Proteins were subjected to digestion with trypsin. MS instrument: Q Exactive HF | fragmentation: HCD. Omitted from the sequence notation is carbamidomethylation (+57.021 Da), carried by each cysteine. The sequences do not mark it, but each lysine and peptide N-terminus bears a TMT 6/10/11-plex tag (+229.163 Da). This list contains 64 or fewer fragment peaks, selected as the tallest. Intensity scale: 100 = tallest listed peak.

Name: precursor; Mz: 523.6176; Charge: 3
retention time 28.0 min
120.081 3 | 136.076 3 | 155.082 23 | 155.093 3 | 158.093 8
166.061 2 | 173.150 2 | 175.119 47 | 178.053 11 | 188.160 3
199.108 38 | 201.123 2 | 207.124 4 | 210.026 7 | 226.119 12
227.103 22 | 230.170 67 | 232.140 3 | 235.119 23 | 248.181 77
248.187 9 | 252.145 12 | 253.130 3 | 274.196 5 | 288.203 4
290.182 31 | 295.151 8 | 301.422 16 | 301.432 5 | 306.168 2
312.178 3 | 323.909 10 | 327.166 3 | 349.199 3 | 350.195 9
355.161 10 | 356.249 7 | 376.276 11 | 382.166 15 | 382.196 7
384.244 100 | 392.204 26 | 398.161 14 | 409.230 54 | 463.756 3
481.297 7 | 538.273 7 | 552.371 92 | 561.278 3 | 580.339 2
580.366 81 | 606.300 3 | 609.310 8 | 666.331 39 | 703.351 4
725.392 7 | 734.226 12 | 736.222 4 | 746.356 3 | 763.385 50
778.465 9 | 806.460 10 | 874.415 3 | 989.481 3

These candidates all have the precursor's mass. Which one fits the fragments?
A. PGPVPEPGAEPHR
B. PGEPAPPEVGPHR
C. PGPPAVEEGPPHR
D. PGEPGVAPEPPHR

A fits best.

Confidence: 0.99
Ion assignments: y1 (175.119); y2 (312.178); y3 (409.230); y4 (538.273); y5 (609.310); y6 (666.331); y7 (763.385); y7²⁺ (382.196); y9 (989.481); b2 (384.244); b3 (481.297); b4 (580.366); b6 (806.460); y1-NH3 (158.093); y2-NH3 (295.151); y3-NH3 (392.204); y7-NH3 (746.356); y8-H2O (874.415); a2 (356.249); a4 (552.371); a6 (778.465); internal GP (155.082); internal PE-CO (199.108); internal PH-CO (207.124); internal PGA (226.119); internal PE (227.103); internal PH (235.119); internal EPGA (355.161); whole tag (230.170)